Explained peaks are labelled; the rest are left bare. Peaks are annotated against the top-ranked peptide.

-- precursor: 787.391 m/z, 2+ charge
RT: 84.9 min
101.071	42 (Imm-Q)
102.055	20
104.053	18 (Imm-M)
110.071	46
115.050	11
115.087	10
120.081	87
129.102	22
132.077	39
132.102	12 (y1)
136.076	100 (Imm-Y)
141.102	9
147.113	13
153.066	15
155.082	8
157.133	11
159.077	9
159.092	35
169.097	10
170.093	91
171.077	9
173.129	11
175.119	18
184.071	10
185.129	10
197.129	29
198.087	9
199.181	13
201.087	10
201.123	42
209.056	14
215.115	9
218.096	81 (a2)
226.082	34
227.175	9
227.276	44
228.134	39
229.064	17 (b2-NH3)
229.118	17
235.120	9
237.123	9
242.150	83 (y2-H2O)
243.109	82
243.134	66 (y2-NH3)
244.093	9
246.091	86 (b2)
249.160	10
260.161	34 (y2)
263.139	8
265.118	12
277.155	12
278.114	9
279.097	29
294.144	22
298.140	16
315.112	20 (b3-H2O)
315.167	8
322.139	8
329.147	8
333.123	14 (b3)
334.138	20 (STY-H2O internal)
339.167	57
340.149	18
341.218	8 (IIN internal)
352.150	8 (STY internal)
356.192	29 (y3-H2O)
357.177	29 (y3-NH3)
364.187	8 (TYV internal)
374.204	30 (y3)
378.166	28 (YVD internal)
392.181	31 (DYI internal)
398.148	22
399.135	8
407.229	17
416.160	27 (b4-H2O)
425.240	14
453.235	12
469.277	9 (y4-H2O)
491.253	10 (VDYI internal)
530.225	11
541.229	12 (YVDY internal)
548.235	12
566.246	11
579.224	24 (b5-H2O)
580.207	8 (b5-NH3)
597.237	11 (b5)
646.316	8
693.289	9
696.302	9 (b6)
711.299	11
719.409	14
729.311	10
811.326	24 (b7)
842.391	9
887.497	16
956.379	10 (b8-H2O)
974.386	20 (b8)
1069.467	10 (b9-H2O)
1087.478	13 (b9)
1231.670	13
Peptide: NMSTYVDYIINQI
How sure: high
Alternative assignments: none close
Modified residues: none
Elemental formula: C70H108N16O23S
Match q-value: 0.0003
Residues the ladder does not order: N1-M2, T4-Y5

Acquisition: The proteins were cleaved with trypsin. The fragmentation method was HCD.